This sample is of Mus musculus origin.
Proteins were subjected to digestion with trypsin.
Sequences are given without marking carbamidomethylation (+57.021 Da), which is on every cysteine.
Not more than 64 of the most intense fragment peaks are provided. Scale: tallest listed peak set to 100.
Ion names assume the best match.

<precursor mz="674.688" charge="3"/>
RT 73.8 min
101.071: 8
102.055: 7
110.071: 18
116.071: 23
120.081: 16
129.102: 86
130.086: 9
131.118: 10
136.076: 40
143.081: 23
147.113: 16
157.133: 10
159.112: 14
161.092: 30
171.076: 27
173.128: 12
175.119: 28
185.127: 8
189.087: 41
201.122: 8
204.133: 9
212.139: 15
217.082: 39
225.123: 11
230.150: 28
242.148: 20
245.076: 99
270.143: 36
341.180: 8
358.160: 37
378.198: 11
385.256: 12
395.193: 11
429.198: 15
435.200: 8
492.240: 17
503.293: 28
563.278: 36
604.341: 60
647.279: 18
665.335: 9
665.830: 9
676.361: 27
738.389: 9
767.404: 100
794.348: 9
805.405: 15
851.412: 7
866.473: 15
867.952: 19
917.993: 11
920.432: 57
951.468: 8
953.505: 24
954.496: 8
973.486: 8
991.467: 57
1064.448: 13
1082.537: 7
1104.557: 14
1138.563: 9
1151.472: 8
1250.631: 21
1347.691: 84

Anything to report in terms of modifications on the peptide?
No modifications to list.

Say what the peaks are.
101.071 immonium Q | 102.055 immonium E | 136.076 immonium Y | 161.092 a2 | 171.076 b2-H2O | 173.128 internal TV-CO | 175.119 y1 | 189.087 b2 | 201.122 internal TV | 212.139 internal TK-H2O | 217.082 internal ES | 230.150 internal TK | 242.148 internal LQ | 270.143 b3-H2O | 378.198 b8-NH3 2+ | 395.193 internal PPAE | 503.293 y4 | 604.341 y5 | 665.830 y12-NH3 2+ | 738.389 y13 2+ | 767.404 y6 | 866.473 y7 | 867.952 y16 2+ | 953.505 y8 | 1082.537 y9 | 1138.563 b12-H2O | 1250.631 y11 | 1347.691 y12

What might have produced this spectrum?
1. STVGTTKPPAESVYTSLQR	99%

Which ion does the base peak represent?
The ion y6 accounts for m/z 767.404: the last 6 residues (YTSLQR), charge 1+.

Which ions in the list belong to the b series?
b2.

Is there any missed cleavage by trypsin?
No missed sites.

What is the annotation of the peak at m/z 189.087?
m/z: 189.087 | Ion: b2 | Description: the first 2 residues (ST), charge 1+